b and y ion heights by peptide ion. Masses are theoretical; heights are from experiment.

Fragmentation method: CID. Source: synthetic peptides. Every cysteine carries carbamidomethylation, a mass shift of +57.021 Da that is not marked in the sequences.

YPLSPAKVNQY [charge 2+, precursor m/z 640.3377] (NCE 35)
- 261.123   14 [b2]
- 310.140   4 [y2]
- 374.207   14 [b3]
- 410.222   14 [y7^2]
- 424.183   5 [y3]
- 453.738   2 [y8^2]
- 461.239   38 [b4]
- 485.771   3 [b9^2]
- 510.280   5 [y9^2]
- 523.251   6 [y4]
- 549.801   20 [b10^2]
- 558.292   3 [b5]
- 558.806   47 [y10^2]
- 629.329   7 [b6]
- 651.346   4 [y5]
- 722.383   3 [y6]
- 757.424   6 [b7]
- 819.436   100 [y7]
- 856.493   11 [b8]
- 906.468   57 [y8]
- 970.536   11 [b9]
- 1019.552   26 [y9]
- 1098.594   4 [b10]
- 1116.605   2 [y10]

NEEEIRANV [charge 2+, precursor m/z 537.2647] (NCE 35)
- 232.129   5 [y2]
- 244.093   35 [b2]
- 303.166   8 [y3]
- 373.135   18 [b3]
- 386.185   2 [b6^2]
- 415.722   2 [y7^2]
- 421.704   3 [b7^2]
- 459.267   61 [y4]
- 478.725   100 [b8^2]
- 480.243   13 [y8^2]
- 502.178   36 [b4]
- 572.352   38 [y5]
- 615.262   25 [b5]
- 701.394   37 [y6]
- 771.363   17 [b6]
- 830.437   78 [y7]
- 842.400   17 [b7]
- 956.443   4 [b8]

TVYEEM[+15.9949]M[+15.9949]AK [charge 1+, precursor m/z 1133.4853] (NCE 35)
- 365.185   14 [y3]
- 493.229   5 [b4]
- 512.221   41 [y4]
- 622.272   20 [b5]
- 641.263   49 [y5]
- 769.307   21 [b6]
- 770.306   38 [y6]
- 916.343   18 [b7]
- 933.369   100 [y7]
- 987.380   65 [b8]
- 1032.438   4 [y8]

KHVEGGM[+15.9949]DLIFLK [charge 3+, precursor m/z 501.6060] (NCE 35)
- 147.113   5 [y1]
- 183.118   1 [b3^2]
- 247.640   1 [b4^2]
- 260.197   18 [y2]
- 266.161   10 [b2]
- 276.150   1 [b5^2]
- 304.661   4 [b6^2]
- 317.220   2 [y5^2]
- 365.230   22 [b3]
- 374.734   4 [y6^2]
- 378.179   22 [b7^2]
- 407.265   59 [y3]
- 435.692   69 [b8^2]
- 448.252   12 [y7^2]
- 476.762   9 [y8^2]
- 492.234   54 [b9^2]
- 494.272   16 [b4]
- 520.349   100 [y4]
- 548.776   24 [b10^2]
- 551.294   4 [b5]
- 569.794   19 [y10^2]
- 608.315   18 [b6]
- 619.328   27 [y11^2]
- 622.311   48 [b11^2]
- 633.433   32 [y5]
- 678.853   40 [b12^2]
- 687.858   9 [y12^2]
- 748.460   65 [y6]
- 755.350   6 [b7]
- 870.377   11 [b8]
- 895.496   1 [y7]
- 983.461   6 [b9]
- 1009.539   8 [y9]
- 1096.546   2 [b10]

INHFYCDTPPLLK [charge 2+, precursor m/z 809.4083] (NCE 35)
- 260.197   2 [y2]
- 365.193   12 [b3]
- 470.334   4 [y4]
- 512.262   11 [b4]
- 567.386   32 [y5]
- 623.271   2 [b10^2]
- 627.315   2 [y10^2]
- 668.434   46 [y6]
- 675.325   11 [b5]
- 679.814   5 [b11^2]
- 695.845   100 [y11^2]
- 736.356   8 [b12^2]
- 752.866   12 [y12^2]
- 783.461   13 [y7]
- 835.356   5 [b6]
- 943.492   22 [y8]
- 950.383   31 [b7]
- 1051.430   19 [b8]
- 1106.555   53 [y9]
- 1148.483   3 [b9]
- 1245.536   1 [b10]
- 1253.623   34 [y10]
- 1358.620   6 [b11]
- 1390.682   3 [y11]
- 1471.704   7 [b12]

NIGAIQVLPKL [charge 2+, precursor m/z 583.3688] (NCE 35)
- 228.134   14 [b2]
- 260.197   7 [y2]
- 285.156   5 [b3]
- 356.193   9 [b4]
- 357.250   100 [y3]
- 441.295   2 [y8^2]
- 469.277   8 [b5]
- 470.334   36 [y4]
- 517.821   7 [b10^2]
- 526.347   11 [y10^2]
- 569.402   9 [y5]
- 597.336   3 [b6]
- 696.404   22 [b7]
- 697.461   21 [y6]
- 809.488   74 [b8]
- 810.545   49 [y7]
- 881.582   6 [y8]
- 906.541   6 [b9]
- 938.603   96 [y9]

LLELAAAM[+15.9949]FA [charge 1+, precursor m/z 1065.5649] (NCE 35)
- 356.218   2 [b3]
- 384.159   2 [y3]
- 455.196   3 [y4]
- 526.233   7 [y5]
- 540.339   5 [b5]
- 597.270   5 [y6]
- 611.376   14 [b6]
- 682.413   23 [b7]
- 710.354   6 [y7]
- 829.449   78 [b8]
- 839.397   6 [y8]
- 952.481   6 [y9]
- 976.517   100 [b9]

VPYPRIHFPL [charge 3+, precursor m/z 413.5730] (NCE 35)
- 197.128   2 [b2]
- 229.155   12 [y2]
- 376.223   4 [y3]
- 432.248   6 [b7^2]
- 440.264   3 [y7^2]
- 457.245   2 [b4]
- 505.782   16 [b8^2]
- 521.795   14 [y8^2]
- 554.309   2 [b9^2]
- 570.322   100 [y9^2]
- 879.520   2 [y7]

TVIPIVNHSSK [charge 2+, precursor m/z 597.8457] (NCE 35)
- 201.123   16 [b2]
- 314.207   14 [b3]
- 321.177   1 [y3]
- 411.260   2 [b4]
- 441.246   51 [y8^2]
- 458.236   2 [y4]
- 497.788   56 [y9^2]
- 524.344   2 [b5]
- 547.322   1 [y10^2]
- 572.279   3 [y5]
- 671.347   4 [y6]
- 784.431   2 [y7]
- 874.515   2 [b8]
- 881.484   100 [y8]
- 961.547   2 [b9]
- 994.568   7 [y9]
- 1048.579   2 [b10]

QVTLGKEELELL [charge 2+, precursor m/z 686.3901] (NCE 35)
- 228.134   3 [b2]
- 245.186   8 [y2]
- 329.182   3 [b3]
- 374.229   4 [y3]
- 442.266   4 [b4]
- 487.313   2 [y4]
- 499.287   3 [b5]
- 499.779   2 [b9^2]
- 564.301   52 [b10^2]
- 572.827   5 [y10^2]
- 620.843   100 [b11^2]
- 622.361   2 [y11^2]
- 627.382   2 [b6]
- 745.398   1 [y6]
- 756.425   2 [b7]
- 873.493   2 [y7]
- 885.468   4 [b8]
- 930.514   11 [y8]
- 998.552   9 [b9]
- 1043.598   4 [y9]
- 1127.594   25 [b10]
- 1144.646   16 [y10]
- 1240.678   1 [b11]

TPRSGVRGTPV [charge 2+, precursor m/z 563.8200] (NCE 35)
- 215.139   100 [y2]
- 377.720   33 [b7^2]
- 456.754   33 [b9^2]
- 464.770   100 [y9^2]
- 505.281   33 [b10^2]
- 513.296   67 [y10^2]
- 772.431   67 [y8]